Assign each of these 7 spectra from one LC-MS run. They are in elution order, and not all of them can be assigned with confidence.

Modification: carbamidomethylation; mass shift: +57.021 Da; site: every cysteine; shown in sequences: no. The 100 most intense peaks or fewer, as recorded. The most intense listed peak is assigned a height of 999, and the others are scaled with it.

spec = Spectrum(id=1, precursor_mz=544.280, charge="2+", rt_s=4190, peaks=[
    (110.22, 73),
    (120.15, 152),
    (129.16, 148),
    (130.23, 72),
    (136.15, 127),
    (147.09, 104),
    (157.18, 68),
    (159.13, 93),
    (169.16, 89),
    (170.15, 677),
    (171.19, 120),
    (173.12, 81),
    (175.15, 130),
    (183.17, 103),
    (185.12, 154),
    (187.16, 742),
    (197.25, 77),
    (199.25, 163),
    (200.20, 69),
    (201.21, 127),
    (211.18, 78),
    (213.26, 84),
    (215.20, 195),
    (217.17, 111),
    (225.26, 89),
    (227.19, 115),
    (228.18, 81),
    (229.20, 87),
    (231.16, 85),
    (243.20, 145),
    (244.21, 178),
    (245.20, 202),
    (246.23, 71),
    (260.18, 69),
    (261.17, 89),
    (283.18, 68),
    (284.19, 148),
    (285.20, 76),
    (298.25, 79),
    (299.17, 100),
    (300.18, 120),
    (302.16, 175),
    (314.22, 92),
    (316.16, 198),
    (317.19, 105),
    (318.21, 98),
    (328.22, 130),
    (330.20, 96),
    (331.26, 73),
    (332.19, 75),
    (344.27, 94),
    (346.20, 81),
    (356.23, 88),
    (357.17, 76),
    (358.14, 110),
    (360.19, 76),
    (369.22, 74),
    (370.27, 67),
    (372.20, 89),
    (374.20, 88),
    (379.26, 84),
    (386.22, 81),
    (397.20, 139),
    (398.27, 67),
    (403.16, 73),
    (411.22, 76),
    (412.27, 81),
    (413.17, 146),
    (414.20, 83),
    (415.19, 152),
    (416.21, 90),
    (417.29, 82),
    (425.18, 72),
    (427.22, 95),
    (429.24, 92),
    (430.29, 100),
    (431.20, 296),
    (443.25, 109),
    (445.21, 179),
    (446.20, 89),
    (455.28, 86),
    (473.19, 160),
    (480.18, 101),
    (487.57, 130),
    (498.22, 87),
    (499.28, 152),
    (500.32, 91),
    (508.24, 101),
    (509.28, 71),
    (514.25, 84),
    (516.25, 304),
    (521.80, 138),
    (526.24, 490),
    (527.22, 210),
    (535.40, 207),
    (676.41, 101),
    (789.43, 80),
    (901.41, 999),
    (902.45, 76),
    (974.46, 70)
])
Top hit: unidentified

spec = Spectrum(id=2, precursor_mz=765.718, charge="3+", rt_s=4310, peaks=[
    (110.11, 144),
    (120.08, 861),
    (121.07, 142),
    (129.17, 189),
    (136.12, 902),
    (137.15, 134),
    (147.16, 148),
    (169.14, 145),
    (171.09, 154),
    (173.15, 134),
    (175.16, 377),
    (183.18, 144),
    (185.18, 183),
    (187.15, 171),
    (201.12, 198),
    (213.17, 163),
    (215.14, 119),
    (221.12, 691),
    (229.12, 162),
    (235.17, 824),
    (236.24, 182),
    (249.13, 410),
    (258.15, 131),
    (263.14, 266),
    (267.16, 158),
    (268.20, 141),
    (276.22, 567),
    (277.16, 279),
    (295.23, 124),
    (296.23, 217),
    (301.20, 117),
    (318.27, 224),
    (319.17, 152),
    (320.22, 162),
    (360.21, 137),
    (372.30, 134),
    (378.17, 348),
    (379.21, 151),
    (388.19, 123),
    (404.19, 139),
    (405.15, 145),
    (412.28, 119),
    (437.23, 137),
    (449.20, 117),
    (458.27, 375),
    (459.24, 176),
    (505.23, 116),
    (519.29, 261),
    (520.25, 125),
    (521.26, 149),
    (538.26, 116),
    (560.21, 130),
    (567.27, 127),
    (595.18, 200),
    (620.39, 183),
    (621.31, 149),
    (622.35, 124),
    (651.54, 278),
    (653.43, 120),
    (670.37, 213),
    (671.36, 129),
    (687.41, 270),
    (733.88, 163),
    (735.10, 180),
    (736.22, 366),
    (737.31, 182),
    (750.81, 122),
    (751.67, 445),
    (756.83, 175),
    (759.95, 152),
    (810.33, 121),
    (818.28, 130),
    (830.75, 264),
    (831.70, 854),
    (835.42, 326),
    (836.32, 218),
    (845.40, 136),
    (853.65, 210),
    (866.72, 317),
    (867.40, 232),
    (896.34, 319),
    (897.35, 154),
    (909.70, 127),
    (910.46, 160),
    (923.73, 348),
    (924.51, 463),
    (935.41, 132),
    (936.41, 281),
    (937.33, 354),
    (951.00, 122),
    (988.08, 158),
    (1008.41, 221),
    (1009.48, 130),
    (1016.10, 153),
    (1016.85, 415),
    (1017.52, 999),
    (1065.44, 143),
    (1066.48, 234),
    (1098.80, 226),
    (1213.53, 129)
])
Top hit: not identified

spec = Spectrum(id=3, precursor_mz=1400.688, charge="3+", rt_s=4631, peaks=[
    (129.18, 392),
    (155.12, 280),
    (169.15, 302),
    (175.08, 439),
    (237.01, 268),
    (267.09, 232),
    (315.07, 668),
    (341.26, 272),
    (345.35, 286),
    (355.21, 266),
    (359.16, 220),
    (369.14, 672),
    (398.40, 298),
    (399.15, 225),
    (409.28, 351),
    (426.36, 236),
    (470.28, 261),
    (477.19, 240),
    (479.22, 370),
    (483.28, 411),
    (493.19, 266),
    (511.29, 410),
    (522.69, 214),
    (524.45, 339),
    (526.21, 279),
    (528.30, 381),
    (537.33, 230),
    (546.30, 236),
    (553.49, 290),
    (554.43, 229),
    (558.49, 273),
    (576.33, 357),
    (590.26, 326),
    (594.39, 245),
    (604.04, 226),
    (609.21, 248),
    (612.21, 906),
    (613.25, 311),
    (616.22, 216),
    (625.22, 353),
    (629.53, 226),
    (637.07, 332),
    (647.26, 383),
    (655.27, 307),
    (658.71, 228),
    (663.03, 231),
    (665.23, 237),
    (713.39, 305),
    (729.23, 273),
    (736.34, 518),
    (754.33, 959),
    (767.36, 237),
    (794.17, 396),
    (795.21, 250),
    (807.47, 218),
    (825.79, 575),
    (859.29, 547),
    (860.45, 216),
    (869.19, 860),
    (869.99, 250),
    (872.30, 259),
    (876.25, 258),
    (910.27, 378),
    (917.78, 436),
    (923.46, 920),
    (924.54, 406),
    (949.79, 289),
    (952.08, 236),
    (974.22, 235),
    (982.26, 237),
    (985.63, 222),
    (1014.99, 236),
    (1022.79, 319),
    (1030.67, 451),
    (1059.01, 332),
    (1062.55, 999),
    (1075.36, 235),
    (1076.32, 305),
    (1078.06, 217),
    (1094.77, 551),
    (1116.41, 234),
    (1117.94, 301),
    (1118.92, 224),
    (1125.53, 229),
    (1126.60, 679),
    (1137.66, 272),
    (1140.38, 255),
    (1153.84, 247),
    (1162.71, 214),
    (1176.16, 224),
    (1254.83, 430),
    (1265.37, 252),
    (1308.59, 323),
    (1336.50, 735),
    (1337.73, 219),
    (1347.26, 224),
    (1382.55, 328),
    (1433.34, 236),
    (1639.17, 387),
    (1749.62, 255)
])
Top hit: not identified

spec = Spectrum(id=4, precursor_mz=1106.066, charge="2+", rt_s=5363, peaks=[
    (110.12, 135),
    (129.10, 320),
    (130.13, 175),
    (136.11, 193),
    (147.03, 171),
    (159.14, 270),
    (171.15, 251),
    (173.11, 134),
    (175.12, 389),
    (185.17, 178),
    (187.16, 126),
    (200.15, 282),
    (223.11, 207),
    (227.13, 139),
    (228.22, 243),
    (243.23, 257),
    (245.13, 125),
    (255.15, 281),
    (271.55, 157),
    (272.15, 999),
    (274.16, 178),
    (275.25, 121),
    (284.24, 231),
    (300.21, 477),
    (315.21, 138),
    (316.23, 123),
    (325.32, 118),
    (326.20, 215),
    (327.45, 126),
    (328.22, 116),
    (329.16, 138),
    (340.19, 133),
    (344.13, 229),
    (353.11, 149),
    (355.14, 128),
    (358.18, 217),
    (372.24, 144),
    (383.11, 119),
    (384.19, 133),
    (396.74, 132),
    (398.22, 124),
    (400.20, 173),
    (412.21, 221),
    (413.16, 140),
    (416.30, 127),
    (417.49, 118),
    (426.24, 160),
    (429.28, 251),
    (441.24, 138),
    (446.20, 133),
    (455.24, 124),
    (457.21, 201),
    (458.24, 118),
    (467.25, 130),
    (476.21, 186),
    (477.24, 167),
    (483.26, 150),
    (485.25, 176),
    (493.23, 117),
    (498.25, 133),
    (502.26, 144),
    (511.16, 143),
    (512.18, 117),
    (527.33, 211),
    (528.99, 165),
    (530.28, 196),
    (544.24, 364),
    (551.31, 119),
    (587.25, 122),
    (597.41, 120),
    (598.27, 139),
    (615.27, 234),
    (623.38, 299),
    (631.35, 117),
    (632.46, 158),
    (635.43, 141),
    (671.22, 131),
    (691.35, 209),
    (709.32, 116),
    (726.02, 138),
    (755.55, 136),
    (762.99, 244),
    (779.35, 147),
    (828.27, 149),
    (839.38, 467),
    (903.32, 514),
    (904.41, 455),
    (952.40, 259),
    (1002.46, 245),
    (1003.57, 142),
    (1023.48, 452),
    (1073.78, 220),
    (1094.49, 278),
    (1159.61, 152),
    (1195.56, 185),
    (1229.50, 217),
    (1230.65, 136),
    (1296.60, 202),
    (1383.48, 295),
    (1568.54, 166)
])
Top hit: unassigned

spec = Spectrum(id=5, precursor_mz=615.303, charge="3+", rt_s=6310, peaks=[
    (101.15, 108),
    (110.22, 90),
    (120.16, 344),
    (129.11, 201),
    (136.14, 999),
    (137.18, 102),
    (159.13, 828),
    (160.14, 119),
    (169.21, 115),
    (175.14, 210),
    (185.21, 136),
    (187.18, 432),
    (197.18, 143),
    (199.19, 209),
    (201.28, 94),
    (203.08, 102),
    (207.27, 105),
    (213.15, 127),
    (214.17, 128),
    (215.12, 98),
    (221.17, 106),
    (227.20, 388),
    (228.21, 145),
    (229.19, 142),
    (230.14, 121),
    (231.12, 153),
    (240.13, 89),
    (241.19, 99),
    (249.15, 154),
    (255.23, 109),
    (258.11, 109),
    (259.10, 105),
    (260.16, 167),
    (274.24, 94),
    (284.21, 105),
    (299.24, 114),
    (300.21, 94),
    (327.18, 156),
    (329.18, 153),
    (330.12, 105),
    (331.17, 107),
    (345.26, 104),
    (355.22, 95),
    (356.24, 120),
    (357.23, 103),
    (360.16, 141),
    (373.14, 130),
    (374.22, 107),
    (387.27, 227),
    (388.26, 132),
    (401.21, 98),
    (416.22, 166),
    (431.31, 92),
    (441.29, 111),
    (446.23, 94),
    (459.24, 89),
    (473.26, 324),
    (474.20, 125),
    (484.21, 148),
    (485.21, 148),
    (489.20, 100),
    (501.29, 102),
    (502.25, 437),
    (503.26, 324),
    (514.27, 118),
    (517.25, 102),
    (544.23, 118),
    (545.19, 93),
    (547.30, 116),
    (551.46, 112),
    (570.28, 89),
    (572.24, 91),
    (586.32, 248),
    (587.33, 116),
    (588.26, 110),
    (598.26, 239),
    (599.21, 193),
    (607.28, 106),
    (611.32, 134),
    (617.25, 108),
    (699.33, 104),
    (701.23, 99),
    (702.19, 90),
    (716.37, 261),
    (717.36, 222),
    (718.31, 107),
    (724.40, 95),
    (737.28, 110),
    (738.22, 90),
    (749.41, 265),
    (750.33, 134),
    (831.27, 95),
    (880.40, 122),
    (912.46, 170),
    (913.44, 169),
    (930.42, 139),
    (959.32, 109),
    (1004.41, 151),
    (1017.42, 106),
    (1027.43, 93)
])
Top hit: unassigned

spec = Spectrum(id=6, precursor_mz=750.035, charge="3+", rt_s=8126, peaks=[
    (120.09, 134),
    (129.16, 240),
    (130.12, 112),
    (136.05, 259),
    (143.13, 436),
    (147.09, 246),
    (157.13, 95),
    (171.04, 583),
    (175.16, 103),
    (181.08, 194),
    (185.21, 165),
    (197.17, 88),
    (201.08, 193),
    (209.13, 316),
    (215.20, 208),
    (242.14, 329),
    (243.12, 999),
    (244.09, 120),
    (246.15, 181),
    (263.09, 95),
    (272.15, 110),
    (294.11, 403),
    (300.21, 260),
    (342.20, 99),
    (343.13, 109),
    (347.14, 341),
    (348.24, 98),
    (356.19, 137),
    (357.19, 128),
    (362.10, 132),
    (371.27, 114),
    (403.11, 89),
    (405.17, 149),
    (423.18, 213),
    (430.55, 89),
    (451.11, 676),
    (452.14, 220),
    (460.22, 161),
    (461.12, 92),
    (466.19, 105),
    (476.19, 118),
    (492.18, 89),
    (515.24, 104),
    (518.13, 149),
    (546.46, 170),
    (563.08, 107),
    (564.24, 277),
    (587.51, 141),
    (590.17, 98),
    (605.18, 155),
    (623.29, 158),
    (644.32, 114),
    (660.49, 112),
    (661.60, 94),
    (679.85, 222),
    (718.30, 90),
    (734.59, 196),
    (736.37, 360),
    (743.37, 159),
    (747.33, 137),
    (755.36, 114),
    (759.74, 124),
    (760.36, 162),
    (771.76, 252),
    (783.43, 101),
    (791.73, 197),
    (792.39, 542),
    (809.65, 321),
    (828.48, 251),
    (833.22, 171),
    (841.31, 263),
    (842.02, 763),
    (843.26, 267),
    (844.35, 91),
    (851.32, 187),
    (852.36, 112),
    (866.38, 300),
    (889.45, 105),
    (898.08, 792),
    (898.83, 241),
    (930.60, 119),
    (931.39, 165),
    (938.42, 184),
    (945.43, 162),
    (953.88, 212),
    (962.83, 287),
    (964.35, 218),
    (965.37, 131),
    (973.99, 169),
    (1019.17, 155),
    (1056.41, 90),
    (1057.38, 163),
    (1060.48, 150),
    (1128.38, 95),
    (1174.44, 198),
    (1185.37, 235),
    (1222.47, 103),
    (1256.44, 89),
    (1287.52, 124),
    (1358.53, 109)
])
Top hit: (ac)-MQDISQDTLNESAKLAQSAR (favoured, 70%)
Matched peaks: 157.13: y1-H2O | 175.16: y1 | 209.13: b3^2 | 246.15: y2 | 515.24: y5-NH3 | 644.32: y12^2 | 931.39: y9 | 973.99: y18^2 | 1056.41: b9-H2O | 1060.48: y10 | 1174.44: y11 | 1287.52: y12

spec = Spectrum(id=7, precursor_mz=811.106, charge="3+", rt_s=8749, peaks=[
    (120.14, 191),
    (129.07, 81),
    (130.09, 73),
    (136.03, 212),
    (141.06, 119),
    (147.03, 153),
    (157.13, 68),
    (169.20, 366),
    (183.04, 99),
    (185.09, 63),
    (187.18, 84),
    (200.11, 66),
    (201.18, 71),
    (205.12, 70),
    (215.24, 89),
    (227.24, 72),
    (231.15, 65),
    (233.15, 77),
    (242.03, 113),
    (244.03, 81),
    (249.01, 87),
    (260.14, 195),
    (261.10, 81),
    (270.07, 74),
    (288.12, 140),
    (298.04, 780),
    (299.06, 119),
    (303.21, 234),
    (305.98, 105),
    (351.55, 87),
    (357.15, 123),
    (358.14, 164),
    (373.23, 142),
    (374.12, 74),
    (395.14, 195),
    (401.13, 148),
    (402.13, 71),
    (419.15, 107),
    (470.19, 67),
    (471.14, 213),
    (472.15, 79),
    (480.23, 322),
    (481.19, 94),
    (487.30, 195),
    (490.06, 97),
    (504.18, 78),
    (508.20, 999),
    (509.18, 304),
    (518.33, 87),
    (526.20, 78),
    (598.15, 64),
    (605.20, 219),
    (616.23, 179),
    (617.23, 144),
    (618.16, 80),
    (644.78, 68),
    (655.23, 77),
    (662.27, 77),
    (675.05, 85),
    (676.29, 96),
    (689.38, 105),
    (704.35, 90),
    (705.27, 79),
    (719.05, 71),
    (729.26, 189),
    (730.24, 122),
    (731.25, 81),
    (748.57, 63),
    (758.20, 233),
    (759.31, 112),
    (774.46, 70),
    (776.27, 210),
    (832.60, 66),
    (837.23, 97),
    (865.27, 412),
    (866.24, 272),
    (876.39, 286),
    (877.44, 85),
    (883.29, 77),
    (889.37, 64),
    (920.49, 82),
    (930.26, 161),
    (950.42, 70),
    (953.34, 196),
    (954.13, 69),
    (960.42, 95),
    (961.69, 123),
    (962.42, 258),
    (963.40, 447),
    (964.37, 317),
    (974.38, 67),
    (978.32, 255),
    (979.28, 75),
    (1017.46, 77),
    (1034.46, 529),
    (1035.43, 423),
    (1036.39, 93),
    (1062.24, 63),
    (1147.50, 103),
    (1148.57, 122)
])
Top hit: unassigned

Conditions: The sample under study is from Salmonella phage SPN3US. Sample details: material: cells; medium: M9CA medium with glucose. Digestion of the proteins employed trypsin. Instrument: Orbitrap Fusion Lumos. Fragments were measured at unit resolution, so match them within 0.5 m/z.